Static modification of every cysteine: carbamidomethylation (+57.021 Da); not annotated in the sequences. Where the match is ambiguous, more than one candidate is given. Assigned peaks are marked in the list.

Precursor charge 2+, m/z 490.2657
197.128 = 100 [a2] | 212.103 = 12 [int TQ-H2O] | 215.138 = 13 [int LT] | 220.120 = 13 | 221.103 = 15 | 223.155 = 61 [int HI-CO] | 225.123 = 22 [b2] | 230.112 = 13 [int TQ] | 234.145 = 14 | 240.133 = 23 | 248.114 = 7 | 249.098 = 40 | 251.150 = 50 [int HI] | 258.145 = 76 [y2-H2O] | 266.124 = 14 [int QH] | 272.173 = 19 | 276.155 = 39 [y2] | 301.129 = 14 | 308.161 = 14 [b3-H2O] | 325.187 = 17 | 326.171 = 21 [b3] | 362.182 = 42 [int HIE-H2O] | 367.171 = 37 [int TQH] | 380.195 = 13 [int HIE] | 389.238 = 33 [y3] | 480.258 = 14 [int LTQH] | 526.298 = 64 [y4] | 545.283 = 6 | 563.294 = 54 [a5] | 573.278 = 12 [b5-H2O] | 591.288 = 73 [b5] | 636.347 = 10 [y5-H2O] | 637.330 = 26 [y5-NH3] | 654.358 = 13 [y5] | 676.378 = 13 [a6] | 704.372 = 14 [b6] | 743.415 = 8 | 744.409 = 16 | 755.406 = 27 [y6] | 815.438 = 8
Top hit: [Gln->pyro-Glu]-QLTQHIEK [secure, 99%]
Error: +3.5 ppm | Protein match: Coiled-coil domain-containing protein 39 (LMXM_30_0230, E9B1H3) | Protein's organism: Leishmania mexicana | Precursor neutral mass: 978.517 Da

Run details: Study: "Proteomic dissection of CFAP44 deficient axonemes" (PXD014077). Derived from Leishmania mexicana MHOM/GT/2001/U1103. Conditions of this sample: strain: MHOM/GT/2001/U1103 Cas9 T7; material: flagellar skeletons (axonemes) of promastigotes; genotype: parental (Cas9 T7); extract: detergent- and salt-insoluble flagellar skeleton fraction. Digestion: trypsin. Run on Q Exactive, fragmented with HCD.